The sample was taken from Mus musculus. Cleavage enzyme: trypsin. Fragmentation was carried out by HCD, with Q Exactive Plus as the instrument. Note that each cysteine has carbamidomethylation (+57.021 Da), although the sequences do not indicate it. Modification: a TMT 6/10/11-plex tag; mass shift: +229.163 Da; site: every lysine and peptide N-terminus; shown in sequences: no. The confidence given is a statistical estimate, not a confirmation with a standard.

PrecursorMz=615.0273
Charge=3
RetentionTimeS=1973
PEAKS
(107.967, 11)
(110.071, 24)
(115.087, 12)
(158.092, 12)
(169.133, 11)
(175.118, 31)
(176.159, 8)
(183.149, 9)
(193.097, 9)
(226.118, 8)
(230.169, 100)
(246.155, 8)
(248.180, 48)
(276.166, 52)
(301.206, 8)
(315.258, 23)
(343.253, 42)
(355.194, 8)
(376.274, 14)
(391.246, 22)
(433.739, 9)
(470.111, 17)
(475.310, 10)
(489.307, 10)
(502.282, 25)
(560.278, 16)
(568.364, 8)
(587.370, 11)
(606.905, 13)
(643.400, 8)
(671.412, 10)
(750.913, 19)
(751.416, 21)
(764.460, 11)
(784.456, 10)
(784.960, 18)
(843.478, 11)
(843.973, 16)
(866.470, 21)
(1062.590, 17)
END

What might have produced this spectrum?
1. LPQGRPVPPLGPETR [99%]

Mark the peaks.
158.092 (y_1-NH3), 175.118 (y_1), 226.118 (int. PQ), 230.169 (cleaved tag), 276.166 (y_2), 315.258 (a_1), 343.253 (b_1), 391.246 (b_5^2), 433.739 (y_8^2), 489.307 (b_7^2), 568.364 (b_3), 671.412 (b_11^2), 750.913 (y_14^2), 751.416 (y_14^2 13C), 764.460 (b_5-NH3), 784.456 (b_13^2), 784.960 (b_13^2 13C), 866.470 (y_8), 1062.590 (y_10)

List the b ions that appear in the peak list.
b1, b3, b5, b7, b11 and b13.

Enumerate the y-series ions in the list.
y1, y2, y8, y10 and y14.

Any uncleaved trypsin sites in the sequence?
No, none.